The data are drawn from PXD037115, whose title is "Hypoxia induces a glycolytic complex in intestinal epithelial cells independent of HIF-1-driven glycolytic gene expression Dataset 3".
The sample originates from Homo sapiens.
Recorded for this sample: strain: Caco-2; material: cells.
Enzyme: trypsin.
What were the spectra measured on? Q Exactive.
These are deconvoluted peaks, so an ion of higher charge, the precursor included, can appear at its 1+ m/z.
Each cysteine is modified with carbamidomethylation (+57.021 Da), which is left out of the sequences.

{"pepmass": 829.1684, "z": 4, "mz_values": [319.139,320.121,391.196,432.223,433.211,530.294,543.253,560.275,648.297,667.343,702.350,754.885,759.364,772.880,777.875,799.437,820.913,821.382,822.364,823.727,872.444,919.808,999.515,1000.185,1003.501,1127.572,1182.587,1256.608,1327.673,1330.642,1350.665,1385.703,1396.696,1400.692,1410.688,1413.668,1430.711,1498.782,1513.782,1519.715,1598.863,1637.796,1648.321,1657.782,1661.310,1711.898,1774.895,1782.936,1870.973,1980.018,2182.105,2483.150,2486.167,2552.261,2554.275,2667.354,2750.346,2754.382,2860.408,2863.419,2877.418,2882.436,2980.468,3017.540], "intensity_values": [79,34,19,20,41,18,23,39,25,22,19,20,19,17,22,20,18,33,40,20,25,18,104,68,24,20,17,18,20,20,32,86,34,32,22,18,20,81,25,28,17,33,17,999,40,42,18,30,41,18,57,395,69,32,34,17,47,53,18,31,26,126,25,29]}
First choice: none found